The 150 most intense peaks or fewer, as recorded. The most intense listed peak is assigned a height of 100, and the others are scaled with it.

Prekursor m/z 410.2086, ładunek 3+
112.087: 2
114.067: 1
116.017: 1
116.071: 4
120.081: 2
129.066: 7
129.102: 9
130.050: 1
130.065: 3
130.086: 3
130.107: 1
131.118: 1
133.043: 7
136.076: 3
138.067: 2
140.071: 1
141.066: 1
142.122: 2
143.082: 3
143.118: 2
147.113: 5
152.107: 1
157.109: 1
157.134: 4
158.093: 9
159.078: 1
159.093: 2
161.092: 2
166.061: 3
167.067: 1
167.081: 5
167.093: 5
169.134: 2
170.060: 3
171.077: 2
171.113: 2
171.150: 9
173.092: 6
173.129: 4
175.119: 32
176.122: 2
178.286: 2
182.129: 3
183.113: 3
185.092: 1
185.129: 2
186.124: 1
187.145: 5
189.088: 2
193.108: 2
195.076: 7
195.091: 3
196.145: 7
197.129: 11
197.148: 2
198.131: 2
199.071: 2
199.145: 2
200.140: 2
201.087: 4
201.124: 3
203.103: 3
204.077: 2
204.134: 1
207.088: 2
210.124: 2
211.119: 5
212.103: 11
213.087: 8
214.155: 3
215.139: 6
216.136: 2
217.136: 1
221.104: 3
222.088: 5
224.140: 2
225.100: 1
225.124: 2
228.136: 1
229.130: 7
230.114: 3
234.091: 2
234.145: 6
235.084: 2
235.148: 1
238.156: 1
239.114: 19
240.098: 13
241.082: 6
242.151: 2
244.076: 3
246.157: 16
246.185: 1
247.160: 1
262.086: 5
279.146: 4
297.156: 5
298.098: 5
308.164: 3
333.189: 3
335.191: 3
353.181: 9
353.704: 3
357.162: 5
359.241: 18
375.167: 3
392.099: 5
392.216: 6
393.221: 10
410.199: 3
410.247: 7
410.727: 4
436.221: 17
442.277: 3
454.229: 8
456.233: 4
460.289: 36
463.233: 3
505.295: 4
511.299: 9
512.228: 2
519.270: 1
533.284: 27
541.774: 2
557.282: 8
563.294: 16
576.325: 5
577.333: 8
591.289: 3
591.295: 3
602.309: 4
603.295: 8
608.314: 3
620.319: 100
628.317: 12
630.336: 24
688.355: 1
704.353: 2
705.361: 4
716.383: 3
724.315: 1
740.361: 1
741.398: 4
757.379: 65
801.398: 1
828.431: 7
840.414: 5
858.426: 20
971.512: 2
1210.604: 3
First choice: QELTHC(+57.02)TLAR
Estimated confidence: 0.99
Modified residues: carbamidomethylation on C6; Molecular formula: C50H85N17O17S; Cleavages seen: 8 of 9; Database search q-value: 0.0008; Species: Mus musculus; Measured neutral mass: 1227.604 Da; Stretches of unproven order: Q1-E2
Peak labels: imm R-NH3 = 112.09, imm C(cam) = 133.04, y1-H2O = 157.11, int LA-CO = 157.13, y1-NH3 = 158.09, y1 = 175.12, y1 13C = 176.12, int LA = 185.13, int LT-CO = 187.15, int LT-H2O = 197.13, int LT-H2O 13C = 198.13, int TH-CO = 211.12, int LT = 215.14, int TH-H2O = 221.10, y2-NH3 = 229.13, a2 = 230.11, int C(+57.02)T-CO = 234.09, int TH = 239.11, b2-H2O = 240.10, b2-NH3 = 241.08, int C(+57.02)T-H2O = 244.08, y2 = 246.16, y2 13C = 247.16, int C(+57.02)T = 262.09, int HC(+57.02) = 298.10, b3-H2O = 353.18, int C(+57.02)TL-H2O = 357.16, y3 = 359.24, int C(+57.02)TL = 375.17, y4-H2O = 442.28, b4-H2O = 454.23, y4 = 460.29, int LTHC(+57.02) = 512.23, y9-H2O²⁺ = 541.77, b5-H2O = 591.29, y5-H2O = 602.31, y5-NH3 = 603.30, y5 = 620.32, y6 = 757.38, y7-H2O = 840.41, y7 = 858.43, y8 = 971.51

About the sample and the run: The sample was prepared from Mus musculus. The sample: strain: EGFP-SSC cell line; material: spermatogonial stem cell lysate; treatment: H3S10ph peptide bait; time: 48 h differentiation co-culture; extract: biotin-streptavidin peptide pull-down, on-bead digest. Proteins were proteolysed with trypsin. Acquisition instrument: Orbitrap Fusion Lumos. Where isotope peaks gave a fragment's charge, it was converted to its singly charged m/z.